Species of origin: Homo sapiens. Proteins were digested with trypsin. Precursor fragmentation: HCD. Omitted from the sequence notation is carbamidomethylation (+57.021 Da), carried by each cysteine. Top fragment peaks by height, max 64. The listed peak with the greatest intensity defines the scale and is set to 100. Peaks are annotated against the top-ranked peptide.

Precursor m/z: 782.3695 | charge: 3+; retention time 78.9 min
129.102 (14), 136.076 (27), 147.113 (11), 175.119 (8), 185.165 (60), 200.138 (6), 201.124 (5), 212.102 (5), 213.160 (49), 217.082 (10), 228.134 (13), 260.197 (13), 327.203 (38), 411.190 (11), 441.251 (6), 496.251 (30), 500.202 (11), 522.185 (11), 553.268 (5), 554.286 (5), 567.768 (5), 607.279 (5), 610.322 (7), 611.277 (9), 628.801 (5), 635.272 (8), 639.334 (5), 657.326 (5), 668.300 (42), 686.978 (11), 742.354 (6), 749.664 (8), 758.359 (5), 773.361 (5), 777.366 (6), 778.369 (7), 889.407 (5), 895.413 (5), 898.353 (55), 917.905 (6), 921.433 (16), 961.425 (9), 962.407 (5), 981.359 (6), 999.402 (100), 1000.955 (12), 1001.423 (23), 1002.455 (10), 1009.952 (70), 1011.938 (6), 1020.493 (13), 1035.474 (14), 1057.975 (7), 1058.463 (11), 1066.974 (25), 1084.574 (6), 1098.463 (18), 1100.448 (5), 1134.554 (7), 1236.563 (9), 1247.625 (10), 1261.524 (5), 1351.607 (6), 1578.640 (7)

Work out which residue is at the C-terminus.
Arginine, R.

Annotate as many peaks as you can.
136.076 (Y immonium); 175.119 (y(1)); 185.165 (a(2)); 200.138 (int. AK); 201.124 (int. VT); 212.102 (int. NP); 213.160 (b(2)); 217.082 (int. TD); 228.134 (int. LN); 327.203 (b(3)); 496.251 (y(4)); 500.202 (y(9)++); 611.277 (y(5)); 668.300 (y(6)); 889.407 (y(16)++); 898.353 (y(8)); 917.905 (y(17)++); 961.425 (y(18)++); 999.402 (y(9)); 1000.955 (y(19)-H2O++); 1001.423 (y(19)-NH3++); 1009.952 (y(19)++); 1057.975 (y(20)-H2O++); 1058.463 (y(20)-NH3++); 1066.974 (y(20)++); 1084.574 (b(11)); 1098.463 (y(10)); 1247.625 (b(12)); 1261.524 (y(11)); 1578.640 (y(14))

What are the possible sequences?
{"VLNPSGAKTDTYVTDN(+0.98)GDGTYR": "99%"}